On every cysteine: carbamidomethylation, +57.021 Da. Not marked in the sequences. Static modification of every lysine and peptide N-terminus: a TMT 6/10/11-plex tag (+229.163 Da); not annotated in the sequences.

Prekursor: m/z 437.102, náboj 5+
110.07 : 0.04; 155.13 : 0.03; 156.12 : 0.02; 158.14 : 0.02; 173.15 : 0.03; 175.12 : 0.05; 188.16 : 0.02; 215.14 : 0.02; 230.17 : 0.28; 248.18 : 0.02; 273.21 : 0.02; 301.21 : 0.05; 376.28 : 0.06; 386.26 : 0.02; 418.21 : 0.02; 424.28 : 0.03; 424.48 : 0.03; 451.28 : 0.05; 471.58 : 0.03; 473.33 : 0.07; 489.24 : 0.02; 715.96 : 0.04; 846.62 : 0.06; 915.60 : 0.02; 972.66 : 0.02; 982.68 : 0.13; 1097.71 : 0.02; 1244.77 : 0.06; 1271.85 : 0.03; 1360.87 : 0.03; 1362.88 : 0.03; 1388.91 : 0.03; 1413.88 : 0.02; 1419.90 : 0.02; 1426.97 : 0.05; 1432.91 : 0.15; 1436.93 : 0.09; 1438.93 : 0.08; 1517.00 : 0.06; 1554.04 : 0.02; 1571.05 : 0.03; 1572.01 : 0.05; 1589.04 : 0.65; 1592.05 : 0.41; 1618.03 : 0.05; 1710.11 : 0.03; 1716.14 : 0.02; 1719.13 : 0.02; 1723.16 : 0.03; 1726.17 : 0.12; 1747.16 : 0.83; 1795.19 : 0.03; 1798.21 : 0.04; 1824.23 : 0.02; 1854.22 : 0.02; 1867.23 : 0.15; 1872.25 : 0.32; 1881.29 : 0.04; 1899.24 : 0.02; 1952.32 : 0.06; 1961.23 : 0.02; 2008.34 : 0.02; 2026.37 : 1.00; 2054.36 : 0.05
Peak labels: 376.28 [y1] | 473.33 [y2] | 972.66 [y5] | 1426.97 [y7] | 1881.29 [y9] | 301.21 [b1] | 273.21 [a1] | 230.17 [tag ion]
Candidate: APKPKAAKPK
Probability correct: 0.90
Molecular formula: C88[13C]20H186N19[15N]5O21 | Theoretical neutral mass: 2180.4747 Da | Intensity explained: 10% | Source protein: Histone H1.3 (H1-3, P16402) | Location: 195-204 | Organism: Homo sapiens | Observed mass: 2180.474 Da

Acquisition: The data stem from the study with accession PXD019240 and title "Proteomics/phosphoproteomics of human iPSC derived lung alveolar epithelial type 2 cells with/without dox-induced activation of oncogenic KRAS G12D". The specimen is from Homo sapiens. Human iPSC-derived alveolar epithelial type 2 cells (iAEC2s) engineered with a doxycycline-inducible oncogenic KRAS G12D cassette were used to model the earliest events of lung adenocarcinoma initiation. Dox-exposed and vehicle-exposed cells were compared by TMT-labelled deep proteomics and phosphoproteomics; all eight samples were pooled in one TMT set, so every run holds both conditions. Conditions of this sample: strain: iPSC line with NKX2-1 GFP and SFTPC tdTomato reporters; material: iPSC-derived alveolar epithelial type 2 cells; genotype: doxycycline-inducible KRAS G12D in AAVS1; extract: whole proteome; tmt mix: doxycycline vs vehicle. The protein sample was treated with trypsin for digestion. The instrument was Q Exactive HF-X. Note that fragments of known charge are reported as if singly charged.